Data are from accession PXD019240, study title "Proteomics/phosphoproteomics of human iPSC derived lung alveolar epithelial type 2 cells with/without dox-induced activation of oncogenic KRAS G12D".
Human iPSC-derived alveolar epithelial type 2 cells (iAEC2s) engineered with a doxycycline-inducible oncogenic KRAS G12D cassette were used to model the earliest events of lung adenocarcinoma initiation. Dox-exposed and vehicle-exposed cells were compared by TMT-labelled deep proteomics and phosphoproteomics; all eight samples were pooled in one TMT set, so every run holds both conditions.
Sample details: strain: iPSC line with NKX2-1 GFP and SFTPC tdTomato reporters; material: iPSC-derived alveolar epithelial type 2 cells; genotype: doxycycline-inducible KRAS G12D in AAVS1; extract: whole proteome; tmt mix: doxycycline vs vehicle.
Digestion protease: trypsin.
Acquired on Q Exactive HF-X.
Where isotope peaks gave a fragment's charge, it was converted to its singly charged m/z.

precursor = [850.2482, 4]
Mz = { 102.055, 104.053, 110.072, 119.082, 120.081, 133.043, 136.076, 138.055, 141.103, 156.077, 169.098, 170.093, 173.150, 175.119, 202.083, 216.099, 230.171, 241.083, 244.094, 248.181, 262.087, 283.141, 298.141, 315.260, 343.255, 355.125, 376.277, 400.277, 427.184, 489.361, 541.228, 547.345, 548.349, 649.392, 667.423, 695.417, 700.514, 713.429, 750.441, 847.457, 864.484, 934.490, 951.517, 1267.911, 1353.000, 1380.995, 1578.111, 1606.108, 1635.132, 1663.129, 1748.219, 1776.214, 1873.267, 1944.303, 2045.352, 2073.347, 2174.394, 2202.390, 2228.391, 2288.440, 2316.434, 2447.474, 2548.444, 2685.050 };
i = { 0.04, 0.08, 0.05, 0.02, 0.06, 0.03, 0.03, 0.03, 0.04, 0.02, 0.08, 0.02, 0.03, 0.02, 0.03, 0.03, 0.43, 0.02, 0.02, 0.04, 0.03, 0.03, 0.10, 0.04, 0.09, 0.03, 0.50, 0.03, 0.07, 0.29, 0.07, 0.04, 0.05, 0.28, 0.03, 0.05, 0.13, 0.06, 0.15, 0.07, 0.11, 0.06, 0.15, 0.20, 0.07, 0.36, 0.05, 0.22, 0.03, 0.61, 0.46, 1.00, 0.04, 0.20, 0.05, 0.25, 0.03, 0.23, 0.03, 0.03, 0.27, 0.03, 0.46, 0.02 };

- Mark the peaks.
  {"102.055": "immonium E", "104.053": "immonium M", "133.043": "immonium C(cam)", "141.103": "int PA-CO", "169.098": "int PA", "202.083": "int SN", "216.099": "int NT", "230.171": "intact tag", "244.094": "int EN", "262.087": "int TC[+57.0215]", "283.141": "int PQG", "298.141": "int PAE", "315.260": "a1", "343.255": "b1", "376.277": "y1", "427.184": "int PAEE", "489.361": "y2", "541.228": "int PAEEN", "649.392": "y3", "700.514": "b2", "750.441": "y4", "847.457": "y5-NH3", "864.484": "y5", "934.490": "y6-NH3", "951.517": "y6", "1267.911": "b5", "1353.000": "a6", "1380.995": "b6", "1578.111": "a8", "1606.108": "b8", "1635.132": "a9", "1663.129": "b9", "1748.219": "a10", "1776.214": "b10", "1873.267": "b11", "1944.303": "b12", "2045.352": "a13", "2073.347": "b13", "2174.394": "a14", "2202.390": "b14", "2288.440": "a15", "2316.434": "b15", "2447.474": "b16"}

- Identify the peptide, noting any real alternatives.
  [+229.1629]-IK[+229.1629]PLK[+229.1629]LPQGLPAEENMSNTC[+57.0215]LK[+229.1629], probability 99%

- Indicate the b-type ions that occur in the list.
  b1, b2, b5, b6, b8, b9, b10, b11, b12, b13, b14, b15 and b16.

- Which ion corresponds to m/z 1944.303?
  m/z 1944.303 is due to b12, that is, the first 12 residues (IKPLKLPQGLPA), charge 1+.

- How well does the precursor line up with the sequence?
  We calculate m/z 850.2485, so the error is -0.3 ppm.